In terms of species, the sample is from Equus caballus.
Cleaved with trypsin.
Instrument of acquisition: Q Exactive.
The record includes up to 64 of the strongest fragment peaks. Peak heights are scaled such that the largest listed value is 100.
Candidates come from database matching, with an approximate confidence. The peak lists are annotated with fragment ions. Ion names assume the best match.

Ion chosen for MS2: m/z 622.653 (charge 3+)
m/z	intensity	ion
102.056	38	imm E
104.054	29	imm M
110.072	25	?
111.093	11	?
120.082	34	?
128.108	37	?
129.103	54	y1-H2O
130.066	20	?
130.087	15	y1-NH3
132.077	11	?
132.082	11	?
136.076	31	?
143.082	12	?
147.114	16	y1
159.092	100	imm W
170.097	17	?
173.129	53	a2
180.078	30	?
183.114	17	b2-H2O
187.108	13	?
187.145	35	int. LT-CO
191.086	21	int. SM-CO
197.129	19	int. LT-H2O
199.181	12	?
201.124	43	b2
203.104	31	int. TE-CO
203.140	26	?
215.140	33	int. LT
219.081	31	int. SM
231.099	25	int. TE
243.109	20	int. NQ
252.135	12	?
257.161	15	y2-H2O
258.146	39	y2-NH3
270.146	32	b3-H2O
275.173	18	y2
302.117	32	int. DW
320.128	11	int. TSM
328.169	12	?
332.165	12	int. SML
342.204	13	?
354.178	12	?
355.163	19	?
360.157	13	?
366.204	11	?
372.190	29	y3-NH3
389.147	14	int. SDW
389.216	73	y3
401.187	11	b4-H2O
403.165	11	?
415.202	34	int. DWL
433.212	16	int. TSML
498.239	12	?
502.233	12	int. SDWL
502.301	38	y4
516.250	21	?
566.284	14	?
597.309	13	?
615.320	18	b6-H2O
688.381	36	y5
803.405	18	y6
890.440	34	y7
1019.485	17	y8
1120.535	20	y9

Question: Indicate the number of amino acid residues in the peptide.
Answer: It has 16 residues.

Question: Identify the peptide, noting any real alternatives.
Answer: {"VTSMLTITESDWLNQK": "99%"}

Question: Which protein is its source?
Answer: Ig mu chain C region (IGHM, A0A3Q2H908), residues 305 to 320.

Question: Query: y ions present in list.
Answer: y1, y2, y3, y4, y5, y6, y7, y8 and y9.

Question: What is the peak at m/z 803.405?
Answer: The signal at m/z 803.405 is annotated y6: the last 6 residues (DWLNQK), charge 1+.